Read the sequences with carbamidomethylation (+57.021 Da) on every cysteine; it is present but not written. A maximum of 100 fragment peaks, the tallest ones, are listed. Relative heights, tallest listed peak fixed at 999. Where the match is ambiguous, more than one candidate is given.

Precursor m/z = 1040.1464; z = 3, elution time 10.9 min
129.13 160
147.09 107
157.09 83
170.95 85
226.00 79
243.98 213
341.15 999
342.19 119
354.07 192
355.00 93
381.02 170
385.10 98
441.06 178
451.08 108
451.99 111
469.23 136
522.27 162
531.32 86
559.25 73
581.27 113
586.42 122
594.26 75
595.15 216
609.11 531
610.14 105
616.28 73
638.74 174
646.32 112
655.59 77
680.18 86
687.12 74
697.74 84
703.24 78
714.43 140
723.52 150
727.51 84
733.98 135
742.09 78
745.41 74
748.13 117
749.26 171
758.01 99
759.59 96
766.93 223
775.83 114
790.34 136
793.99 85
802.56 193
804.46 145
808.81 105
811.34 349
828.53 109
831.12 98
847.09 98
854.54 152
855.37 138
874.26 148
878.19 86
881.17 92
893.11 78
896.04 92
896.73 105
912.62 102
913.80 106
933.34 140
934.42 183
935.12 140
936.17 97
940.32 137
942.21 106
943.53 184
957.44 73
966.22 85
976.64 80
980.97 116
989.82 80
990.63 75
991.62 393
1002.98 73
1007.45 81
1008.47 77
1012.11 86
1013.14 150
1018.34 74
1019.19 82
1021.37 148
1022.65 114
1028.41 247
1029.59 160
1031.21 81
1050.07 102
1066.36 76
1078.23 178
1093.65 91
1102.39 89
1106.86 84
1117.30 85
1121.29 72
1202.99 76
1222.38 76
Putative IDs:
* SPQKPAPPADQASTSSASTSGSGSGSSSM(+15.99)QPPK (confidence 99%)
Elemental formula: C125H204N38O53S; Calculated mass: 3117.4157 Da; Error: +0.5 ppm; Backbone bonds with an ion: 18 of 32; From protein: Polycomb protein Su(z)12 (Su(z)12, Q9NJG9); Protein positions: 687-719; Taxon: Drosophila melanogaster; Order not shown by the fragments: S1-K4, P5-A6, P7-A9, D10-Q11, A12-S15, S16-A17, S18-S20, G21-S22
What each peak is: 147.09 (y1) | 243.98 (y2) | 341.15 (y3) | 469.23 (y4) | 616.28 (y5) | 703.24 (y6) | 790.34 (y7) | 934.42 (y9) | 1021.37 (y10) | 1078.23 (y11) | 1222.38 (y13) | 749.26 (y16++) | 828.53 (y18++) | 441.06 (b4) | 609.11 (b6) | 874.26 (b9) | 1117.30 (b11) | 559.25 (b11++) | 811.34 (b17++) | 1121.29 (b25++) | 226.00 (y2-H2O) | 451.08 (y4-H2O) | 775.83 (b16++ or y17-H2O++) | 610.14 (b6 M+1)

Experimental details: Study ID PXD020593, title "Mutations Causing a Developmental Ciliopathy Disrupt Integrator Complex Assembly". The study covers Drosophila melanogaster and Homo sapiens. The sample: strain: S2. The sample was digested using trypsin. Instrument | Orbitrap Fusion. Low-resolution MS/MS; allow 0.5 m/z on fragment masses.